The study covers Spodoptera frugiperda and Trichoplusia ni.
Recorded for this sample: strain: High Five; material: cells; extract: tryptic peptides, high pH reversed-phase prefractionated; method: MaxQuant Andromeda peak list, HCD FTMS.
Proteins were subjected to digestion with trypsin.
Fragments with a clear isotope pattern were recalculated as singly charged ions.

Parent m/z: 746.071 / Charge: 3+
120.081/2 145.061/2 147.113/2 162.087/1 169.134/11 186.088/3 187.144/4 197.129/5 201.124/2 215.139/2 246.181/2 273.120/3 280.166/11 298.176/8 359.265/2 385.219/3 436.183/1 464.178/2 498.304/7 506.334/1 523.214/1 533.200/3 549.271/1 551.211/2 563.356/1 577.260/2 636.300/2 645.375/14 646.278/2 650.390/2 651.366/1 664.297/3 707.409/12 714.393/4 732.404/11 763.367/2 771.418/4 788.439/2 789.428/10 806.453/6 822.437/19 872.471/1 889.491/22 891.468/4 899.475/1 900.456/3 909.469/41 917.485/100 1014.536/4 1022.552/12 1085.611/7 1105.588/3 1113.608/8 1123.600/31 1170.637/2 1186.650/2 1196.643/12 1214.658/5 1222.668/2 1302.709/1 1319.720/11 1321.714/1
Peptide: RLDLFSGQPVTLSN[Deamidated]GSGFIVK
Match confidence: almost certain, 99%
Elemental formula: C101H162N26O31
Calculated monoisotopic mass: 2235.1899 Da
Matched intensity: 91%
Cleavages seen: 18 of 20
Precursor neutral mass: 2235.191 Da
Stretches of unproven order: R1-D3
Explained peaks:
917.485: b8+
909.469: y9+
1123.600: y11+
889.491: a8+
822.437: y8+
645.375: b5+
1196.643: b11-H2O+
1022.552: y10+
707.409: y7+
280.166: PVT-H2O internal
169.134: PV-CO internal
732.404: b6+
1319.720: y13+
789.428: b7+
1113.608: b10+
298.176: PVT internal
1085.611: a10+
498.304: b4+
1214.658: b11+
197.129: PV internal
1014.536: b9+
187.144: TL-CO internal
714.393: b6-H2O+
771.418: b7-H2O+
1105.588: y11-H2O+
273.120: SGQ internal
385.219: b3+
900.456: b8-NH3+
186.088: GQ internal
120.081: Imm-F
246.181: y2+
359.265: y3+
1222.668: y12+
147.113: y1+
201.124: VT internal
650.390: y6+
215.139: TL internal
145.061: SG internal
563.356: y5+
899.475: b8-H2O+
651.366: y13-H2O++
506.334: y4+